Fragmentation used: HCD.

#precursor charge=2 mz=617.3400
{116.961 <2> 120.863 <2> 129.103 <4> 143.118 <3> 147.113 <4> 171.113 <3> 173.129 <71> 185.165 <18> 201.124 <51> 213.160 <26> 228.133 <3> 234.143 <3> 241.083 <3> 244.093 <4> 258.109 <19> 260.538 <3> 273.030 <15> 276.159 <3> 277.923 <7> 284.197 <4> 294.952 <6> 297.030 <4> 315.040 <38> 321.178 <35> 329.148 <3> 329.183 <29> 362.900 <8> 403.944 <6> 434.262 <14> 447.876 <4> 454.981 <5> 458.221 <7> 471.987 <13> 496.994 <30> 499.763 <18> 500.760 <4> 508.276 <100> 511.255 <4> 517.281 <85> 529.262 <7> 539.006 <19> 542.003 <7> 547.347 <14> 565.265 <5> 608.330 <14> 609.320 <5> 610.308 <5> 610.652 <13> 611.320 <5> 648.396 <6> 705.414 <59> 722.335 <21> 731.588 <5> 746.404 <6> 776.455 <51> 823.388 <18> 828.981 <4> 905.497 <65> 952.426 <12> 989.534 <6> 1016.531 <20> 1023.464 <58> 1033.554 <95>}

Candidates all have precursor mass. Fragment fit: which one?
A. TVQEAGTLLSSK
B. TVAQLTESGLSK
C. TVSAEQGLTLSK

(A)
The b and y ions that match come to 15 for A, 5 for B and 5 for C.

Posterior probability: 99%
Labelled peaks:
- 129.103: y_1-18
- 147.113: y_1
- 173.129: a_2
- 201.124: b_2
- 228.133: internal-VQ
- 234.143: y_2
- 258.109: internal-QE
- 321.178: y_3
- 329.148: internal-QEA
- 329.183: b_3
- 434.262: y_4
- 458.221: b_4
- 508.276: y_10-18^2
- 511.255: b_5-18
- 517.281: y_10^2
- 529.262: b_5
- 547.347: y_5
- 608.330: prec-18^2
- 648.396: y_6
- 705.414: y_7
- 776.455: y_8
- 905.497: y_9
- 1016.531: y_10-17
- 1033.554: y_10